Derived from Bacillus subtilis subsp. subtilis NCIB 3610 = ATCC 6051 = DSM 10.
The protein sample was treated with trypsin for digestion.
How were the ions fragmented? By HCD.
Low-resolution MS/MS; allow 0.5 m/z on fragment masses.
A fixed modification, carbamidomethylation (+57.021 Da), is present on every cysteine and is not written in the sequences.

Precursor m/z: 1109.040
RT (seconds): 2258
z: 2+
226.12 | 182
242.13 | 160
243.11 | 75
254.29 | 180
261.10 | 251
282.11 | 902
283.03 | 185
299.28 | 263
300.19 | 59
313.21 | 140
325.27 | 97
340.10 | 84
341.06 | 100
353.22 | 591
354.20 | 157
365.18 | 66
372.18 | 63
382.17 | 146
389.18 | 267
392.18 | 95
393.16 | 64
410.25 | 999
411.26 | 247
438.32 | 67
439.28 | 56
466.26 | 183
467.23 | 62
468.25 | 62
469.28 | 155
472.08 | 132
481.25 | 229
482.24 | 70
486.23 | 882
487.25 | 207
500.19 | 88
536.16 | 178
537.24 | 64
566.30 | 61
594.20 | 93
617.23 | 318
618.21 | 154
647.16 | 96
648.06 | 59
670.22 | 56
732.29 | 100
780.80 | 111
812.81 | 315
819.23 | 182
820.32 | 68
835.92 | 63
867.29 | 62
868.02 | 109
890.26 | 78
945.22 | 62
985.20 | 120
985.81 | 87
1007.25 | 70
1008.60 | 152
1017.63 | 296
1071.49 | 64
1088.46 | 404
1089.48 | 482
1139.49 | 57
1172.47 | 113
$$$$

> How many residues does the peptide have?
It has 20 residues.

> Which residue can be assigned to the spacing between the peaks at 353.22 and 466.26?
It works out to 113.04, which fits leucine or isoleucine (L/I) (residue mass 113.08).

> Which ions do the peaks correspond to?
  261.10 y2 +NK
  389.18 y3 +Q
  486.23 y4 +P
  617.23 y5 +M
  732.29 y6 +D
  819.23 y7 +S
  890.26 y8 +A
  1088.46 y10 +PT
  812.81 y14++
  282.11 b3 +AIP
  353.22 b4 +A
  466.26 b5 +I
  594.20 b6 +Q
  372.18 y3-NH3
  469.28 y4-NH3
  1071.49 y10-NH3
  254.29 a3
  325.27 a4
  438.32 a5
  566.30 a6
  354.20 b4 M+1
  467.23 b5 M+1
  487.25 y4 M+1
  618.21 y5 M+1
  820.32 y7 M+1

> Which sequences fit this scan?
AIPAIQPYQM[+15.9949]PTASDMPQNK
Conf.: 99%

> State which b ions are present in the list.
b3, b4, b5 and b6.